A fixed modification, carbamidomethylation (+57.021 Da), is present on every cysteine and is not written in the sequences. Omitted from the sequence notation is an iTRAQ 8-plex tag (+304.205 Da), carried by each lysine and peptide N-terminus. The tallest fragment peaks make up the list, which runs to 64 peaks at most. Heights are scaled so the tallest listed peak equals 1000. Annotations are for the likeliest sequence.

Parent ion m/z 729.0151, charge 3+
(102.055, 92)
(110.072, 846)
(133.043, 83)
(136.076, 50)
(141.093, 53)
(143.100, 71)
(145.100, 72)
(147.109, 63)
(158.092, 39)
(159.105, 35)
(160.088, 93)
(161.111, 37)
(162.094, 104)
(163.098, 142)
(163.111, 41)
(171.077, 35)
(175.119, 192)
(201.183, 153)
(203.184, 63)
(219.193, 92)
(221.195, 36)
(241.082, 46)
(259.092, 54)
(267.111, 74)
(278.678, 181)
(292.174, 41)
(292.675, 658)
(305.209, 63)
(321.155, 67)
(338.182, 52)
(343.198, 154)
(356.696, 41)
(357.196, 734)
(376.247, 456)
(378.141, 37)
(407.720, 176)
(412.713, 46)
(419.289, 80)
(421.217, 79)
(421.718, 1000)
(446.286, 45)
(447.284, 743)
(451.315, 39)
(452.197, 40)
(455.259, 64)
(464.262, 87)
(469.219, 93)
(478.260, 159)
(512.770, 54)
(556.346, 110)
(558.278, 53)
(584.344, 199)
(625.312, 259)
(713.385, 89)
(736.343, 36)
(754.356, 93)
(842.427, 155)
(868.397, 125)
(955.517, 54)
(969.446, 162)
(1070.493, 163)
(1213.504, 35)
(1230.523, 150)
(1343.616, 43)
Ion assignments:
ion	m/z
y1	175.119
y2	338.182
y3	469.219
y5	625.312
y6	754.356
y7	868.397
y8	969.446
y9	1070.493
y10	1230.523
y11	1343.616
b1	376.247
b2	447.284
b3	584.344
b3^2	292.675
b4	713.385
b4^2	357.196
b5	842.427
b5^2	421.718
b6	955.517
b6^2	478.260
b7^2	558.278
y1-NH3	158.092
y2-NH3	321.155
y3-NH3	452.197
y6-H2O	736.343
y10-NH3	1213.504
b5-H2O^2	412.713
a2	419.289
a3	556.346
int(EE-H2O)	241.082
int(EE)	259.092
immonium E	102.055
immonium H	110.072
immonium C(cam)	133.043
immonium Y	136.076
Peptide call: AAHEEICTTNEGVMYR (99%)
Modifications: only the fixed ones | Chemical formula: C84[13C]7H145N26[15N]O31S2 | Calculated mass: 2184.0246 Da | Bonds covered: 14 of 15 | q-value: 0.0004 | Taxon: Homo sapiens | Precursor neutral mass: 2184.023 Da | Cleavage: one end was not made by the enzyme | Residues whose order the peaks leave open: G12-V13

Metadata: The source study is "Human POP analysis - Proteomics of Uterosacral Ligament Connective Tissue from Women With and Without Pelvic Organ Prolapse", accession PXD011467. The sample was sourced from Homo sapiens. The proteins underwent trypsin digestion. Note that the instrument was Q Exactive.